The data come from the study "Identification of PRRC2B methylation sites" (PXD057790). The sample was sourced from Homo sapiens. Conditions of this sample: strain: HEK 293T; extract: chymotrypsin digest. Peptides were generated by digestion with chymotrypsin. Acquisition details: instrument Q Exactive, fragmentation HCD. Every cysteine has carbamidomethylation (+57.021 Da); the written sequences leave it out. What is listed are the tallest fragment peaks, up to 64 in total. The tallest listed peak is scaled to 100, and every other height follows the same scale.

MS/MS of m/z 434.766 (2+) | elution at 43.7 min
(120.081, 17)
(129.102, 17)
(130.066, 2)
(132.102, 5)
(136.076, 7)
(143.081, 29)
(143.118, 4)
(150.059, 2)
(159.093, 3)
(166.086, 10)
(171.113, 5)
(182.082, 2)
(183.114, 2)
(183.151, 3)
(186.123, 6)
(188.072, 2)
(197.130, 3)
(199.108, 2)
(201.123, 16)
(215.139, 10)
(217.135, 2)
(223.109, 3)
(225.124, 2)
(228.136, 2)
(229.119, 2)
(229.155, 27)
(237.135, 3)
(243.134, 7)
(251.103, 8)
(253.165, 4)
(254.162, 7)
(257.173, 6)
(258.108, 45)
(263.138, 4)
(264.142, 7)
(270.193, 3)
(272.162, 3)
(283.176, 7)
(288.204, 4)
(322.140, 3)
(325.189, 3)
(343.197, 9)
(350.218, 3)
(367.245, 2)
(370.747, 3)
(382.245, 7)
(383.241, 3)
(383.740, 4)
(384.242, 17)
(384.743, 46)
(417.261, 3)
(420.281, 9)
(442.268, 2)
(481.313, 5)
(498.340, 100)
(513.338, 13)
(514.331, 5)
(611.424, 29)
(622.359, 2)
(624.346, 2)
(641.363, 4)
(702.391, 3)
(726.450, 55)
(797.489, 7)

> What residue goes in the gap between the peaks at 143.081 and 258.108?
Gap: 115.027 | Match: aspartate (D) | Residue mass: 115.027

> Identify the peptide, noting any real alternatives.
{"AADIPRIL": "99%"}

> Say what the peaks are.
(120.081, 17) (unassigned)
(129.102, 17) (unassigned)
(130.066, 2) (unassigned)
(132.102, 5) (y1)
(136.076, 7) (unassigned)
(143.081, 29) (b2)
(143.118, 4) (unassigned)
(150.059, 2) (unassigned)
(159.093, 3) (unassigned)
(166.086, 10) (unassigned)
(171.113, 5) (unassigned)
(182.082, 2) (unassigned)
(183.114, 2) (unassigned)
(183.151, 3) (unassigned)
(186.123, 6) (unassigned)
(188.072, 2) (unassigned)
(197.130, 3) (unassigned)
(199.108, 2) (unassigned)
(201.123, 16) (internal DI-CO)
(215.139, 10) (unassigned)
(217.135, 2) (unassigned)
(223.109, 3) (unassigned)
(225.124, 2) (unassigned)
(228.136, 2) (unassigned)
(229.119, 2) (internal DI)
(229.155, 27) (unassigned)
(237.135, 3) (unassigned)
(243.134, 7) (unassigned)
(251.103, 8) (unassigned)
(253.165, 4) (unassigned)
(254.162, 7) (internal PR)
(257.173, 6) (unassigned)
(258.108, 45) (b3)
(263.138, 4) (unassigned)
(264.142, 7) (unassigned)
(270.193, 3) (internal RI)
(272.162, 3) (unassigned)
(283.176, 7) (unassigned)
(288.204, 4) (unassigned)
(322.140, 3) (unassigned)
(325.189, 3) (unassigned)
(343.197, 9) (unassigned)
(350.218, 3) (unassigned)
(367.245, 2) (internal IPR)
(370.747, 3) (unassigned)
(382.245, 7) (unassigned)
(383.241, 3) (unassigned)
(383.740, 4) (unassigned)
(384.242, 17) (unassigned)
(384.743, 46) (unassigned)
(417.261, 3) (unassigned)
(420.281, 9) (unassigned)
(442.268, 2) (unassigned)
(481.313, 5) (y4-NH3)
(498.340, 100) (y4)
(513.338, 13) (unassigned)
(514.331, 5) (unassigned)
(611.424, 29) (y5)
(622.359, 2) (unassigned)
(624.346, 2) (b6)
(641.363, 4) (unassigned)
(702.391, 3) (unassigned)
(726.450, 55) (y6)
(797.489, 7) (y7)

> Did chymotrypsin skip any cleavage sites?
Zero missed sites.

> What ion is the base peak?
The peak at m/z 498.340 is y4: the last 4 residues (PRIL), charge 1+.

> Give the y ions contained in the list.
y1, y4, y5, y6 and y7.

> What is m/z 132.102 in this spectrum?
mz=132.102; ion=y1; description=the last residue (L), charge 1+